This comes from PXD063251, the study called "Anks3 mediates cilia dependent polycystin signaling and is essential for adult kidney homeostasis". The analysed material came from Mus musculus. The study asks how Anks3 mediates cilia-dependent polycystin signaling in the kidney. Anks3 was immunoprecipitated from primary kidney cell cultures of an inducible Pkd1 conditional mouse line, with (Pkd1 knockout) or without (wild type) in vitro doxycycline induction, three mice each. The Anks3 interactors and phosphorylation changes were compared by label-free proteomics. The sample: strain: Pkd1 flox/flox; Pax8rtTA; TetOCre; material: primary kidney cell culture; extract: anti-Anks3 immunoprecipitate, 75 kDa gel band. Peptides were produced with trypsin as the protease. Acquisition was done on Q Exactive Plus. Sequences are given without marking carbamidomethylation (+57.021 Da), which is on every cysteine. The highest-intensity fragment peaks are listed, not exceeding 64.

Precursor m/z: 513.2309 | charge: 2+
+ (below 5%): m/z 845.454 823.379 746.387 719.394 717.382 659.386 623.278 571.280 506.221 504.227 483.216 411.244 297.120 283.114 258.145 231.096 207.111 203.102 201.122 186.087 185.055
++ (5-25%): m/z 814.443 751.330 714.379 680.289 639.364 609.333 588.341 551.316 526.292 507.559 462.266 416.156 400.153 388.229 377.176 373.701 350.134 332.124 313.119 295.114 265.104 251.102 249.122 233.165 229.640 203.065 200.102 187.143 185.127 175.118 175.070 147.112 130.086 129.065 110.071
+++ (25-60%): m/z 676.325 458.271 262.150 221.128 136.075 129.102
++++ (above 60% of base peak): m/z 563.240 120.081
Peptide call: DSFIGEN[Deamidated]SR (confidence 0.99)
Modifications: deamidation on N7 | Calculated monoisotopic mass: 1024.4462 Da | Precursor error: +1.1 ppm | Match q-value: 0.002 | Observed mass: 1024.447 Da
Peak assignments: imm(F) (120.081); a(2) (175.070); y(1) (175.118); b(2)-H2O (185.055); b(2) (203.065); y(2) (262.150); b(3)-H2O (332.124); b(3) (350.134); y(3) (377.176); p-H2O²⁺ (504.227); y(4) (506.221); y(5) (563.240); y(6) (676.325)